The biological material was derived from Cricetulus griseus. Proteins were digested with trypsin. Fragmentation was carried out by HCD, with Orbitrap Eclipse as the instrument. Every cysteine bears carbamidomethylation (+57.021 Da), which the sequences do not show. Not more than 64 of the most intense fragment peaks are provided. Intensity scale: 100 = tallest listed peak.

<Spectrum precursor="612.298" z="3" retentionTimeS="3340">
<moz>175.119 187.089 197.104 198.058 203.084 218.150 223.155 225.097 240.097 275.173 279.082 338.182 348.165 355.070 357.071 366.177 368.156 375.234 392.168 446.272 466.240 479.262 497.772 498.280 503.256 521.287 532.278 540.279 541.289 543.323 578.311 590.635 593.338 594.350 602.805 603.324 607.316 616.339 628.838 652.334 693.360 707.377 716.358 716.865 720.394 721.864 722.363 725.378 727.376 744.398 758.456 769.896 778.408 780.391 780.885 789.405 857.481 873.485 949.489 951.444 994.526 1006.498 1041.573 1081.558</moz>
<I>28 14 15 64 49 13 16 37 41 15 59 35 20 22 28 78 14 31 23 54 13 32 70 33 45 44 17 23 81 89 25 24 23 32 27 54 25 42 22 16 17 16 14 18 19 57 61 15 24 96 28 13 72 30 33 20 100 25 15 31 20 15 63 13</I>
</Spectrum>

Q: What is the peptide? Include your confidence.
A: EQQQELKDENFALSR
Confidence: 0.99

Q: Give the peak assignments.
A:
mz,ion
175.119,y1
375.234,y3
446.272,y4
593.338,y5
707.377,y6
951.444,y8
540.279,y9(2+)
725.378,y12(2+)
789.405,y13(2+)
652.334,y11-H2O(2+)
716.358,y12-H2O(2+)
716.865,y12-NH3(2+)
780.391,y13-H2O(2+)
780.885,y13-NH3(2+)
240.097,b2-H2O
368.156,b3-H2O
Likely also present: M(ox)MLGETNPADSKPGTIR (3+), giving b2 279.082, b3 392.168, y5 543.323, y7 758.456, y10 1041.573